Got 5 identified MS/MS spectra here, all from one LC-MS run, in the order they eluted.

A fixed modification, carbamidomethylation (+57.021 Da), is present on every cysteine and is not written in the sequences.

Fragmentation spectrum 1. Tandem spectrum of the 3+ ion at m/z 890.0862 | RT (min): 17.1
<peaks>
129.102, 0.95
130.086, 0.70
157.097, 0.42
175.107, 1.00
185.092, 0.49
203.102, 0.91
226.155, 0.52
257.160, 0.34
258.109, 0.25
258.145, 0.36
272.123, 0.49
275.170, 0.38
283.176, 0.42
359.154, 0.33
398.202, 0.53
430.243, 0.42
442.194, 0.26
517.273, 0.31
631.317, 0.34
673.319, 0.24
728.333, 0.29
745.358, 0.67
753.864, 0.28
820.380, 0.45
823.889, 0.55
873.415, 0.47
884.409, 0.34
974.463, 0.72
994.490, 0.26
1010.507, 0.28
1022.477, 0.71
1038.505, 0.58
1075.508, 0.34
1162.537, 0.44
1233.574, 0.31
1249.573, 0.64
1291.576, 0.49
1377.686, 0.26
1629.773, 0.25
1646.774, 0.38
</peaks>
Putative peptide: TTSSTDGPKFPGDKSSTTQNNNQQK (99%)
Bond coverage: 13 of 24 | Measured neutral mass: 2667.237 Da | Residues whose order the peaks leave open: S3-D6, G7-F10, P11-D13, N22-Q23, Q24-K25
Peaks accounted for: a2 (175.107); y1-H2O (129.102); b2 (203.102); y8 (974.463); b10 (1022.477); y1-NH3 (130.086); y6 (745.358); y11 (1249.573); y19 2+ (1038.505); y15 2+ (823.889); int(DGPK) (398.202); int(PK) (226.155); b2-H2O (185.092); b13 (1291.576); b3-H2O (272.123); y7 (873.415); y10 (1162.537); int(GPK) (283.176); int(GPKF) (430.243); y15 (1646.774); y2 (275.170); y2-NH3 (258.145); y2-H2O (257.160); y5 (631.317); y9 (1075.508); prec-NH3 3+ (884.409); b4-H2O (359.154); y4 (517.273); y23 2+ (1233.574); y6-NH3 (728.333); b15 2+ (753.864)

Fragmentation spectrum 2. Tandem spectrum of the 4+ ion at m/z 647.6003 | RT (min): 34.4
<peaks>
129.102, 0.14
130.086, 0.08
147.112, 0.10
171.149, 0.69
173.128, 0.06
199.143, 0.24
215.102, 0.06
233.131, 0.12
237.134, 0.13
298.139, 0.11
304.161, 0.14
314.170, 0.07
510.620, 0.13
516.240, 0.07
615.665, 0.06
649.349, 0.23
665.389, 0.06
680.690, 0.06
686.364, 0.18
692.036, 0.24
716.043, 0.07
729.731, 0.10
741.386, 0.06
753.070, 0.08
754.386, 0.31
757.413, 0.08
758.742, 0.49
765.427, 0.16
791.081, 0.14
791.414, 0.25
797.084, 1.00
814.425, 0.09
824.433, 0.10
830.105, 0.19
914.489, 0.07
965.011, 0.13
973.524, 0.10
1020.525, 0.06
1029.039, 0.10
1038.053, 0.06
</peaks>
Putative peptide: VVDSLQTSLDAETRSRNEALRVK (90%)
Bond coverage: 10 of 22 | Measured neutral mass: 2586.372 Da | Residues whose order the peaks leave open: S8-D10, A11-E12, T13-V22
Peaks accounted for: y21 3+ (797.084); a2 (171.149); y20 3+ (758.742); y18 3+ (692.036); b2 (199.143); y17 3+ (649.349); y22 3+ (830.105); y13 2+ (765.427); y1-H2O (129.102); y13 3+ (510.620); y17-NH3 2+ (965.011); y19 3+ (729.731); y18-NH3 2+ (1029.039); y17 2+ (973.524); y1 (147.112); b22 3+ (814.425); y1-NH3 (130.086); b3 (314.170); y16-NH3 2+ (914.489); y11 2+ (665.389); y16 3+ (615.665); int(VD) (215.102)

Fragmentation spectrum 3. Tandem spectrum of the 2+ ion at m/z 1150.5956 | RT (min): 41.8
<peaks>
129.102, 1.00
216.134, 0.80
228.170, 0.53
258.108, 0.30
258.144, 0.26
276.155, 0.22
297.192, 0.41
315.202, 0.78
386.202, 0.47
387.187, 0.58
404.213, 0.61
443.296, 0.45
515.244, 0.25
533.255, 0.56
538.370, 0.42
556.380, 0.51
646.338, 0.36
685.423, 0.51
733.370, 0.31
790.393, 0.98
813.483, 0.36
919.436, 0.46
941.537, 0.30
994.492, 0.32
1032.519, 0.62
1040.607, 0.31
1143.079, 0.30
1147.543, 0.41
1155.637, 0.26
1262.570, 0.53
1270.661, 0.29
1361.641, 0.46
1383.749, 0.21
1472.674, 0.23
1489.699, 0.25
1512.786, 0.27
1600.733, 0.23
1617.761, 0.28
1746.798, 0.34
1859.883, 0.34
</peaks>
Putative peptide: AKIKLEQQVDDLEGSLEQEK (90%)
Bond coverage: 16 of 19 | Measured neutral mass: 2299.177 Da | Residues whose order the peaks leave open: A1-I3, E19-K20
Peaks accounted for: y1-H2O (129.102); y7 (790.393); y9 (1032.519); y3 (404.213); y3-NH3 (387.187); y4 (533.255); y11 (1262.570); y3-H2O (386.202); y12 (1361.641); y8 (919.436); y10 (1147.543); y5 (646.338); y16 (1859.883); y15 (1746.798); y17 2+ (994.492); y6 (733.370); int(EQ) (258.108); y14 (1617.761); y2-H2O (258.144); y4-H2O (515.244); y13 (1489.699); y13-NH3 (1472.674); y14-NH3 (1600.733); y2 (276.155)

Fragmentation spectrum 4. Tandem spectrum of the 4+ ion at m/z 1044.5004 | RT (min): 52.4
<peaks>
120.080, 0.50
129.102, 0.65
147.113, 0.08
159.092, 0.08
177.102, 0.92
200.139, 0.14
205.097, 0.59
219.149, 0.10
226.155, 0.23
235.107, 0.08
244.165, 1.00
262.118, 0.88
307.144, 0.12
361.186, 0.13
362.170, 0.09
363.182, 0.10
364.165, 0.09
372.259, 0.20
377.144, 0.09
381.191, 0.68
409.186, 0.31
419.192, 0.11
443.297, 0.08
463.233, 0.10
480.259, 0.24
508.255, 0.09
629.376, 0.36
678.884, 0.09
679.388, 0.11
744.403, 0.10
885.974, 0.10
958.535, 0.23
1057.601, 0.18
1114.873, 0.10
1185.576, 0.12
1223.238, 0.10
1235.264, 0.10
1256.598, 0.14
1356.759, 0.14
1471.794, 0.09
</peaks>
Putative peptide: GFGFVDFNSEEDAKAAKEAM[Oxidation]EDGEIDGNKVTLDWAKPK (90%)
Bond coverage: 15 of 37 | Measured neutral mass: 4173.972 Da | Residues whose order the peaks leave open: G1-F2, D6-D22, G23-I25, G27-K29, T31-L32
Peaks accounted for: y2 (244.165); a2 (177.102); b3 (262.118); a4 (381.191); y1-H2O (129.102); b2 (205.097); imm(F) (120.080); y5 (629.376); b4 (409.186); a5 (480.259); y2-H2O (226.155); y8 (958.535); y3 (372.259); y9 (1057.601); y12 (1356.759); int(AK) (200.139); y12 2+ 13C (679.388); int(GFVD) (419.192); y33 3+ (1223.238); y6 (744.403); y16 2+ (885.974); b5 (508.255); int(DFN) (377.144); y12 2+ (678.884); y13 (1471.794); int(FVD) (362.170); y1 (147.113); y4 (443.297); imm(W) (159.092)

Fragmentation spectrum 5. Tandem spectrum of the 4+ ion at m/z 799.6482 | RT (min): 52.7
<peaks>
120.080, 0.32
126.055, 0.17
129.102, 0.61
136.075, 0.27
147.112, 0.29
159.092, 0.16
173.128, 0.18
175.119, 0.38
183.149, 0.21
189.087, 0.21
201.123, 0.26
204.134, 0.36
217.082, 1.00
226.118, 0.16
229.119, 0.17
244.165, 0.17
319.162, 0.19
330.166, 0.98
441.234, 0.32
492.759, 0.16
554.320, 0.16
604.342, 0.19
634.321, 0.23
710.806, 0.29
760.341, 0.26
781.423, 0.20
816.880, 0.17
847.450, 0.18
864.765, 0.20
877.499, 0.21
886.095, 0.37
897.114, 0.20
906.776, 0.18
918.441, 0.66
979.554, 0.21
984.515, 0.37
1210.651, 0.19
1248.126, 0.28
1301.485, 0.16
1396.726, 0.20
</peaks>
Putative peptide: SELLPPPQM[Oxidation]EESELHEVLHHTLTNVDGK (90%)
Bond coverage: 9 of 27 | Measured neutral mass: 3194.564 Da | Residues whose order the peaks leave open: S1-E2, P6-H19, T21-V25
Peaks accounted for: b2 (217.082); b3 (330.166); y24 3+ (918.441); y1-H2O (129.102); y9 (984.515); y23 3+ (886.095); y2 (204.134); y1 (147.112); int(EV-CO) (201.123); a2 (189.087); y3 (319.162); y8 (847.450); int(EV) (229.119); y9 2+ (492.759); int(PQ) (226.118)

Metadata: The biological source of the sample is Homo sapiens. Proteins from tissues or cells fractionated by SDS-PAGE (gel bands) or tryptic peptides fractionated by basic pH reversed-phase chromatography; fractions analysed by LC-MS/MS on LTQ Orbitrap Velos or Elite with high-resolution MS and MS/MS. Recorded for this sample: clinical group: histologically normal; time: fetal; material: heart; extract: basic reversed-phase peptide fractionation; method: basic reversed-phase fractionation, LTQ Orbitrap Elite; fraction: 06. Digest: trypsin. MS/MS fragmentation: HCD.